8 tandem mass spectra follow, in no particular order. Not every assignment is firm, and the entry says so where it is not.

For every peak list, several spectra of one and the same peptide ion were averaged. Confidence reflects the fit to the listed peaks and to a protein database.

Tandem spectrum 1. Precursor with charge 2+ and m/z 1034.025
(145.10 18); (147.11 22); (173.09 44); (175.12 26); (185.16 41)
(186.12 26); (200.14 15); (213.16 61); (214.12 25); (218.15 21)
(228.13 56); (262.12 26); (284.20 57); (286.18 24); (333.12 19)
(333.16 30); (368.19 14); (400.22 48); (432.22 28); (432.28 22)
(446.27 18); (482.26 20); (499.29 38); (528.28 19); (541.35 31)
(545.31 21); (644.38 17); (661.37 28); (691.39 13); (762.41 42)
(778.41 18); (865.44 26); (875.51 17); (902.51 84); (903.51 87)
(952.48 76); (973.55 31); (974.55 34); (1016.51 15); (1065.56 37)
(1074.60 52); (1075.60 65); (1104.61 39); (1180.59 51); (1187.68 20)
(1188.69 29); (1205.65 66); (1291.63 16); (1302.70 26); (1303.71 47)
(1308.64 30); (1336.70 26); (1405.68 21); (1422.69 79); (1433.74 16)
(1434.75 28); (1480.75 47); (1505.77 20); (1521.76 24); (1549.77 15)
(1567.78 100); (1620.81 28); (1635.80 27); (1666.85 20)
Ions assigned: 147.11 y(1) +K, 218.15 y(2) +A, 432.28 y(4) +TL, 691.39 y(6) +MQ, 778.41 y(7) +S, 865.44 y(8) +S, 952.48 y(9) +S, 1065.56 y(10) +I, 1180.59 y(11) +D, 1308.64 y(12) +Q, 1422.69 y(13) +N, 1521.76 y(14) +V, 213.16 b(2) +VI, 284.20 b(3) +A, 200.14 y(2)-H2O, 1291.63 y(12)-NH3, 528.28 b(5)-H2O, 185.16 a(2), 286.18 internal-TLA
Matches:
* VIAFN(deam)VNQDISSSMQTLAK, more likely than not
* VIAFNVN(deam)QDISSSMQTLAK, less likely

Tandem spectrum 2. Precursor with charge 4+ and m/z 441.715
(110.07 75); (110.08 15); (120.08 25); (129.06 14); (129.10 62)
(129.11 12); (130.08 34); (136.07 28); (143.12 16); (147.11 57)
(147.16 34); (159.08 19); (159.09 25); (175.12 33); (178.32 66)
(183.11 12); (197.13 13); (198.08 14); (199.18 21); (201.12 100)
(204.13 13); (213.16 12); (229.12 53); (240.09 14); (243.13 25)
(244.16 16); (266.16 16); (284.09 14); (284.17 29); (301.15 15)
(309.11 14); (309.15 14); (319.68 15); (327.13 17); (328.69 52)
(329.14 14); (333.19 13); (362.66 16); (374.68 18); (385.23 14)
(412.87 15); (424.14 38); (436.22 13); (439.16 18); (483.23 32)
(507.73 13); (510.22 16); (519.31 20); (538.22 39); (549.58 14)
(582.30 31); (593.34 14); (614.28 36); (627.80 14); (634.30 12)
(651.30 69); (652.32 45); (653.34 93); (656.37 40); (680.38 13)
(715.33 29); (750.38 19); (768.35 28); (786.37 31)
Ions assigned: 147.11 y(1) +K, 284.17 y(2) +H, 614.28 y(5) +SQD, 715.33 y(6) +T, 786.37 y(7) +A, 507.73 y(9)++ +PM, 538.22 b(5), 750.38 b(7) +VL, 129.10 y(1)-H2O, 130.08 y(1)-NH3, 266.16 y(2)-H2O, 510.22 y(4)-NH3, 768.35 y(7)-H2O, 439.16 internal-DGEH, 110.07 immonium H
Matches:
* VDGEHVLPMATSQDHK, highly likely

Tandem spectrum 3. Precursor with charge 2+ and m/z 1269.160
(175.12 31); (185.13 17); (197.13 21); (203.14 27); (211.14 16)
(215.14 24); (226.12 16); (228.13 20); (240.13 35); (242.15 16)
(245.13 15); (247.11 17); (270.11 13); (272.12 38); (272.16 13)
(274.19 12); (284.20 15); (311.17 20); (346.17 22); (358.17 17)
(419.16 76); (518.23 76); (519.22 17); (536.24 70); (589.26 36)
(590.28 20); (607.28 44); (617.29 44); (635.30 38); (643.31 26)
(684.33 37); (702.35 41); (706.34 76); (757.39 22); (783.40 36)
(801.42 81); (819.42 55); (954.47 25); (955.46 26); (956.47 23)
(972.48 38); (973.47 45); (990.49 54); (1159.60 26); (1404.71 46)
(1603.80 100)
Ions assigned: 203.14 y(2) +AL, 272.12 b(3) +VGD, 536.24 b(5) +YT, 635.30 b(6) +V, 706.34 b(7) +A, 819.42 b(8) +I, 990.49 b(10) +GN, 1404.71 b(14), 185.13 y(2)-H2O, 272.16 y(3)-H2O, 518.23 b(5)-H2O, 617.29 b(6)-H2O, 801.42 b(8)-H2O, 972.48 b(10)-H2O, 973.47 b(10)-NH3, 228.13 internal-GLG, 242.15 internal-AIG, 245.13 internal-PF, 284.20 internal-VAI, 519.22 b(5)-H2O M+1
Matches:
* VGDYTVAIGNPFGLGETVTSGIVSAL, highly likely

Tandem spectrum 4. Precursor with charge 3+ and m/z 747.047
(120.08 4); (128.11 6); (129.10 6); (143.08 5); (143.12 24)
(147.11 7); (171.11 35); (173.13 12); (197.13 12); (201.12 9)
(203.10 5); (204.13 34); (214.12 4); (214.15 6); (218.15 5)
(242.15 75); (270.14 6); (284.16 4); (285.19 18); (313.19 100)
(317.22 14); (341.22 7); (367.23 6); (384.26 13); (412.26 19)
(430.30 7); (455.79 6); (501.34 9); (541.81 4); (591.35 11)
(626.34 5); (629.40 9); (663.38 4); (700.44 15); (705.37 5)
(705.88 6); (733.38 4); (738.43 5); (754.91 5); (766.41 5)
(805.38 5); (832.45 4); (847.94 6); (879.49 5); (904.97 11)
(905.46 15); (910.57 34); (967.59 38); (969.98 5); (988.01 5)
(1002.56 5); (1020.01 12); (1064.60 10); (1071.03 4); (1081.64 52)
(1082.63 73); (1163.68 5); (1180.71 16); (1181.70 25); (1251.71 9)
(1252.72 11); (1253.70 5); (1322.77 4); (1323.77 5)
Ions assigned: 147.11 y(1) +K, 218.15 y(2) +A, 733.38 y(6), 832.45 y(7) +V, 1002.56 y(9) +GL, 705.37 y(12)++ +FLM(ox), 754.91 y(13)++ +V, 847.94 y(15)++ +GE, 904.97 y(16)++ +N, 1020.01 y(18)++ +TE, 201.12 b(2) +VT, 129.10 y(1)-H2O, 988.01 y(18)-CH4SO++, 284.16 b(3)-H2O, 173.13 a(2), 120.08 immonium F, 705.88 y(12)++ M+1, 905.46 y(16)++ M+1
Matches:
* VTTENGEVFLM(ox)GLVTEREAK, highly likely

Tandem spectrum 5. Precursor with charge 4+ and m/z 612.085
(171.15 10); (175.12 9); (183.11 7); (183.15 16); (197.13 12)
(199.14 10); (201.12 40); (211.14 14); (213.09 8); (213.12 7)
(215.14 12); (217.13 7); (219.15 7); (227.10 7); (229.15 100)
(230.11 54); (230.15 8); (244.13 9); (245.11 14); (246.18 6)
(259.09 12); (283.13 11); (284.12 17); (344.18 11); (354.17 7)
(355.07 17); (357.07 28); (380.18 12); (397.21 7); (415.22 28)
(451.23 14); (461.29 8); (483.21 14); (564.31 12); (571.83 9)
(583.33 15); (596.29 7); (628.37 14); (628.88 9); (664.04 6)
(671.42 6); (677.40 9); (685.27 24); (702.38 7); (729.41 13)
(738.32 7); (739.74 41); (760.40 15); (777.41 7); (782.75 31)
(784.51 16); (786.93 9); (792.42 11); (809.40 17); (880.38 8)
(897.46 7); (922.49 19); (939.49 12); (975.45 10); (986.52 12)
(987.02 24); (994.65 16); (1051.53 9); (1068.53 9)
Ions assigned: 246.18 y(2) +VK, 571.83 y(10)++, 628.37 y(11)++ +L, 729.41 y(13)++ +AM, 786.93 y(14)++ +D, 739.74 y(19)+++, 782.75 y(20)+++ +E, 760.40 b(6), 922.49 b(16)++, 229.15 y(2)-NH3, 201.12 a(2), 230.15 y(2)-NH3 M+1, 628.88 y(11)++ M+1
Matches:
* VELDRFIDAMLAIRAEIDQVK, highly likely

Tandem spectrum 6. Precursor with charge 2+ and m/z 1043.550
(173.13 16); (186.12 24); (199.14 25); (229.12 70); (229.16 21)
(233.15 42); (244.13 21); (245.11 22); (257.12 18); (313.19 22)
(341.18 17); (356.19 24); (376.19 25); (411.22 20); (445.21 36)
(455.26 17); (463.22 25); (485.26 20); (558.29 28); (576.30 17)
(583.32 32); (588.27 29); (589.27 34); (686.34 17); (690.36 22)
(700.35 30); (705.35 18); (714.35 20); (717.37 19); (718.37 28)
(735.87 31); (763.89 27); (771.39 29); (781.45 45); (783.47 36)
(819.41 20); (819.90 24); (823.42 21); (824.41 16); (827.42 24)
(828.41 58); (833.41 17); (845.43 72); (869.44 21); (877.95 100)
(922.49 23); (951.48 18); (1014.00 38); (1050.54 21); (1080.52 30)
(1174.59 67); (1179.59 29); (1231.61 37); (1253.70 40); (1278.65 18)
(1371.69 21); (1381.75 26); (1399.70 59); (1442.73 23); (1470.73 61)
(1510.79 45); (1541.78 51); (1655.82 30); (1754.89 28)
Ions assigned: 233.15 y(2) +TL, 1253.70 y(13), 1381.75 y(14) +Q, 1510.79 y(15) +E, 229.12 b(2) +VE, 376.19 b(3) +F, 463.22 b(4) +S, 576.30 b(5) +I, 705.35 b(6) +E, 833.41 b(7) +Q, 1174.59 b(10) +GQR, 1231.61 b(11) +G, 1399.70 b(13) +PA, 700.35 b(13)++, 1470.73 b(14) +A, 735.87 b(14)++, 1541.78 b(15) +A, 771.39 b(15)++, 1655.82 b(16) +N, 828.41 b(16)++, 1754.89 b(17) +V, 877.95 b(17)++, 445.21 b(4)-H2O, 558.29 b(5)-H2O, 819.41 b(16)-H2O++, 819.90 b(16)-NH3++, 869.44 b(17)-NH3++, 1371.69 a(13), 1442.73 a(14), 199.14 internal-VV, 257.12 internal-AAN, 313.19 internal-NVV, 356.19 internal-AANV
Matches:
* VEFSIEQGQRGPAAANVVTL, almost certain

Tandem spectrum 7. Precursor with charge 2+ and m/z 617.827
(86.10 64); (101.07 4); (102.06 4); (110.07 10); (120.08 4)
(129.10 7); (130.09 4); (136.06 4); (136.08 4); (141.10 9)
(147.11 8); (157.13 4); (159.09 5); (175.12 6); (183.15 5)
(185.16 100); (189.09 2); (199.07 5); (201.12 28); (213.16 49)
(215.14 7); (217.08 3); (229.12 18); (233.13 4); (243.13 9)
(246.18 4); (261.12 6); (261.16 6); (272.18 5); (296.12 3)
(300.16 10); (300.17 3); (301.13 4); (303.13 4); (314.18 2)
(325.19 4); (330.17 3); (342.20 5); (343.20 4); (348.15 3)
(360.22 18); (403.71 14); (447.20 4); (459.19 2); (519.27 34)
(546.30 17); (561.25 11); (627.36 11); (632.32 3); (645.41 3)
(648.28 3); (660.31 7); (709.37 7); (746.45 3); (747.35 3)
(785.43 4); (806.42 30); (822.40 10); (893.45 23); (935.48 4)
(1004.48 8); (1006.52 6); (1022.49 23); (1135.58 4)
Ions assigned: 147.11 y(1) +K, 246.18 y(2) +V, 360.22 y(3) +N, 546.30 y(4) +W, 709.37 y(5) +Y, 806.42 y(6) +P, 403.71 y(6)++, 893.45 y(7) +S, 1022.49 y(8) +E, 1135.58 y(9) +L, 213.16 b(2) +VL, 342.20 b(3) +E, 129.10 y(1)-H2O, 130.09 y(1)-NH3, 343.20 y(3)-NH3, 1004.48 y(8)-H2O, 185.16 a(2), 189.09 internal-ES-CO, 199.07 internal-ES-H2O, 215.14 internal-LE-CO, 217.08 internal-ES, 233.13 internal-PY-CO, 243.13 internal-LE, 261.12 internal-PY, 301.13 internal-WN, 330.17 internal-LES, 348.15 internal-SPY, 447.20 internal-PYW, 561.25 internal-PYWN, 660.31 internal-PYWNV, 86.10 immonium L/I, 102.06 immonium E, 136.08 immonium Y, 159.09 immonium W
Matches:
* VLESPYWNVK, almost certain

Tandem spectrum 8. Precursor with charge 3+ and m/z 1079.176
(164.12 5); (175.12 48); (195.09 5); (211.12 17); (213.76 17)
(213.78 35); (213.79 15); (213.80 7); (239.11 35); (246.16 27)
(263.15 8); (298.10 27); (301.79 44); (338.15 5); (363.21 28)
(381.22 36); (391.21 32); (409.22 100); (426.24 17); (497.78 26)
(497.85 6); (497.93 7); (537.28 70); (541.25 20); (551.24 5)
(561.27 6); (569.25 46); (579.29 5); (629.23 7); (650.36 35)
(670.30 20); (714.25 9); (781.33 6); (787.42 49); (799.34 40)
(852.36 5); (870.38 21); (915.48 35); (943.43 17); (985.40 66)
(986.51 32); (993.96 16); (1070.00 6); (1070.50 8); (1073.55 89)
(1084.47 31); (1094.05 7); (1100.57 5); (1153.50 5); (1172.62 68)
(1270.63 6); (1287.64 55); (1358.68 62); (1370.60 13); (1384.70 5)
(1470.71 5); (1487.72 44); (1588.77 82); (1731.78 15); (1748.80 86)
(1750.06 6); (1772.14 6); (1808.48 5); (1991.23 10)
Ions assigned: 1487.72 y(13), 409.22 b(4), 569.25 b(5) +C(cam), 670.30 b(6) +T, 799.34 b(7) +E, 870.38 b(8) +A, 985.40 b(9) +D, 1084.47 b(10) +V, 1370.60 b(13) +SAQ, 1748.80 b(16) +HIQ, 1070.00 b(19)++ +YAR, 1470.71 y(13)-NH3, 391.21 b(4)-H2O, 551.24 b(5)-H2O, 781.33 b(7)-H2O, 852.36 b(8)-H2O, 1153.50 b(11)-H2O, 1731.78 b(16)-NH3, 381.22 a(4), 541.25 a(5), 1070.50 b(19)++ M+1
Matches:
* VATHC(cam)TEADVSAQHIQYARELGM(ox)DTVGFL, highly likely

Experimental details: The origin of the sample is Escherichia coli. Method used for fragmentation: HCD.